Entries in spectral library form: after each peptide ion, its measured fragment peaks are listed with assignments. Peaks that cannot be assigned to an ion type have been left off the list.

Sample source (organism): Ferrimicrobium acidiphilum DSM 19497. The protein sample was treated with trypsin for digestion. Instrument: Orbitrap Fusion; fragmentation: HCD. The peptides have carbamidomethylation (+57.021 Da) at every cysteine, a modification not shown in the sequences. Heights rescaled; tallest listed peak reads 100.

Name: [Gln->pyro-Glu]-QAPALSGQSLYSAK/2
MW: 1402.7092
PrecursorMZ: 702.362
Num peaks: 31
129.102 2 y1-H2O
130.086 2 y1-NH3
141.102 5 internal AP-CO
147.112 5 y1
169.097 13 internal AP
201.123 3 y2-NH3
218.149 4 y2
280.129 43 b3
282.182 6 internal PAL
305.181 10 y3
323.171 10 a4
351.166 49 b4
369.213 7 internal PALS
436.256 5 a5
464.251 7 b5
468.245 13 y4
533.269 2 b6-H2O
551.283 7 b6
554.289 3 y11-NH3^2+
581.331 4 y5
602.324 6 y12-H2O^2+
611.329 25 y12^2+
668.363 15 y6
796.420 5 y7
853.443 46 y8
922.466 5 y9-H2O
923.454 4 y9-NH3
940.475 100 y9
1036.538 3 y10-NH3
1053.561 27 y10
1124.597 11 y11
ID confidence: very high

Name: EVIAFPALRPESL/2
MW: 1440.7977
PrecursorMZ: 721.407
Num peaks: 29
185.128 3 internal IA
201.123 11 a2
211.107 2 b2-H2O
219.113 1 internal AF
227.103 1 internal PE
229.118 17 b2
284.199 1 internal VIA
324.192 12 b3-H2O
332.197 1 internal IAF
342.203 12 b3
385.246 2 a4
395.230 7 b4-H2O
413.240 10 b4
438.284 2 internal PALR
441.757 8 y8^2+
445.231 2 y4
515.290 5 y9^2+
532.315 2 a5
560.312 2 b5
601.333 4 y5
664.380 2 internal PALRPE
714.417 2 y6
785.453 5 y7
865.483 2 y8-NH3
882.506 100 y8
997.588 2 b9
1029.574 24 y9
1100.611 22 y10
1213.693 8 y11
ID confidence: very high

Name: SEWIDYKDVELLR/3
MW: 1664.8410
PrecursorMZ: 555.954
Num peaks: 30
159.091 30 imm W
175.118 5 y1
189.087 40 a2
217.081 26 b2
229.118 2 internal ID
272.176 19 internal WI-CO
288.202 3 y2
292.164 4 internal YK
300.172 5 internal WI
401.287 7 y3
403.162 11 b3
415.198 6 internal WID
436.764 8 y7^2+
518.296 29 y8^2+
530.331 13 y4
550.280 5 p-NH3^3+
567.297 2 y9-NH3^2+
575.810 42 y9^2+
629.400 10 y5
632.352 50 y10^2+
716.879 14 y11-NH3^2+
725.392 100 y11^2+
744.426 39 y6
780.906 4 y12-H2O^2+
781.407 5 y12-NH3^2+
789.914 9 y12^2+
872.521 13 y7
1035.582 7 y8
1150.611 28 y9
1263.700 3 y10
ID confidence: very high